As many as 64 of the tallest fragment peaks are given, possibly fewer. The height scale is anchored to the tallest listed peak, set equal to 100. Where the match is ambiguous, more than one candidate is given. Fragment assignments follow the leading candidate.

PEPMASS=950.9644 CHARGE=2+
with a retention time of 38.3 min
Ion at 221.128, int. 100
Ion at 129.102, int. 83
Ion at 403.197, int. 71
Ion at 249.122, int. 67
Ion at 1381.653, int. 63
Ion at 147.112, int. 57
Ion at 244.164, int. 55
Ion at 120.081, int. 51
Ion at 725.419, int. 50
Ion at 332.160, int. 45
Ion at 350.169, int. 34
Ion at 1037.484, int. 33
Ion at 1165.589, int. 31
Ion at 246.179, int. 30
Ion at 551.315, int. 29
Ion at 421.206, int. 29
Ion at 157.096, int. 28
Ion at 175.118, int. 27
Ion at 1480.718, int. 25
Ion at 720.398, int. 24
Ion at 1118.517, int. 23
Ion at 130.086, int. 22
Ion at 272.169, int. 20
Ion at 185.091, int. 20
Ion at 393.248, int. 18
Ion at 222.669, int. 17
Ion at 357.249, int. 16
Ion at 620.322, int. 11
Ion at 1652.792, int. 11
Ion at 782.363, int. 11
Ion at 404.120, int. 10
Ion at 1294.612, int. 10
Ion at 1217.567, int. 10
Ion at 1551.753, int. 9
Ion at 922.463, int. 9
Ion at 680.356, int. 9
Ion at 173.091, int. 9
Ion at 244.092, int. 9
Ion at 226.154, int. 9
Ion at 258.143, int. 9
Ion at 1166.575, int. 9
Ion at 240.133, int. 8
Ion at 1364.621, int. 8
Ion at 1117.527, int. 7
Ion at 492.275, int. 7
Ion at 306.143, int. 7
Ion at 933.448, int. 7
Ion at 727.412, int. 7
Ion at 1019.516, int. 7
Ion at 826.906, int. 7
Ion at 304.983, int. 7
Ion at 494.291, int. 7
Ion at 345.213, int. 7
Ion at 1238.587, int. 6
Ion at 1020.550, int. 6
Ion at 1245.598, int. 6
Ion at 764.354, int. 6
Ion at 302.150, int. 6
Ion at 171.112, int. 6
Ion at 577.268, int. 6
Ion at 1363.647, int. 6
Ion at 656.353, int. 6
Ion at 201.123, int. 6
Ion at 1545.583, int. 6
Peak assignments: 120.08 imm F; 129.10 y1-H2O; 130.09 y1-NH3; 147.11 y1; 171.11 internal-AV; 173.09 internal-TA; 221.13 a2; 240.13 internal-EK-H2O; 246.18 y2; 249.12 b2; 258.14 internal-EK; 306.14 internal-GTF; 332.16 b3-H2O; 350.17 b3; 393.25 y3; 403.20 b4-H2O; 421.21 b4; 494.29 y4; 551.32 y5; 680.36 y6; 826.91 y15++; 922.46 y8; 1037.48 y9; 1165.59 y10; 1294.61 y11; 1363.65 y12-H2O; 1364.62 y12-NH3; 1381.65 y12; 1480.72 y13; 1551.75 y14; 1652.79 y15
Best candidate: TFTAVSEKDNQEGTFVK [firm]
Mods: none
Elemental formula: C83H129N21O30
Explained intensity: 67%
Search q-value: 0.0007
Source protein: Bleomycin hydrolase (Blmh, Q8R016)
Position in protein: 375-391
Measured neutral mass: 1899.914 Da
Peptide ends: one end was not made by the enzyme
Residues whose order the peaks leave open: T1-F2, N10-Q11

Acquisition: The material is from Mus musculus. The sample: material: male germ cells; fraction: fraction 1. For digestion, trypsin was used. Instrument = Q Exactive HF; fragmentation = HCD.